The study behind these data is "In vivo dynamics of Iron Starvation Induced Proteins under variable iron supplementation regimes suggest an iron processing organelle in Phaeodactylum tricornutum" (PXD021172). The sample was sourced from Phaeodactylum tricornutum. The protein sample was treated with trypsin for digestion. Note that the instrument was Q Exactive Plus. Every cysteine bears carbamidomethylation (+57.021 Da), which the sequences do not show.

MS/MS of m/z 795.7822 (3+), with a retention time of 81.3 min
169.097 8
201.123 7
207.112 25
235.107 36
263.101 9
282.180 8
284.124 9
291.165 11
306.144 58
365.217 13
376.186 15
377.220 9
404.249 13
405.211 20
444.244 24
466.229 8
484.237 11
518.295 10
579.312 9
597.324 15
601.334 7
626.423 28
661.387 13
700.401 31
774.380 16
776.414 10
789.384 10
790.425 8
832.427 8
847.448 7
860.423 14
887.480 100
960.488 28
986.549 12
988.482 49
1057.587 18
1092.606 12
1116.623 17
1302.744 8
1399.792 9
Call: SFAVLTLDPALTVAVPEGTVISGK (high, 99%)
Modified residues: none | Molecular formula: C109H181N25O34 | Theoretical neutral mass: 2384.3203 Da | Precursor error: +1.9 ppm | Bond coverage: 12 of 23 | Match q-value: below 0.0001 | Source protein: Uncharacterized protein (PTTT1_LOCUS39312, A0A8J9TIT4) | Species: Phaeodactylum tricornutum | Measured neutral mass: 2384.325 Da | Residues whose order the peaks leave open: S1-F2, T6-D8, P9-V13, G18-V20, S22-K24
Peak identities: 887.480 y9, 306.144 b3, 235.107 b2, 207.112 a2, 444.244 y9(2+), 405.211 b4, 1057.587 y11, 597.324 int. PEGTVI, 661.387 y7, 404.249 y4, 986.549 y10, 484.237 int. PEGTV, 291.165 y3, 518.295 b5, 284.124 int. DPA, 377.220 a4, 282.180 int. PAL, 169.097 int. PA, 790.425 y8, 201.123 int. TV, 601.334 b6-18, 847.448 b8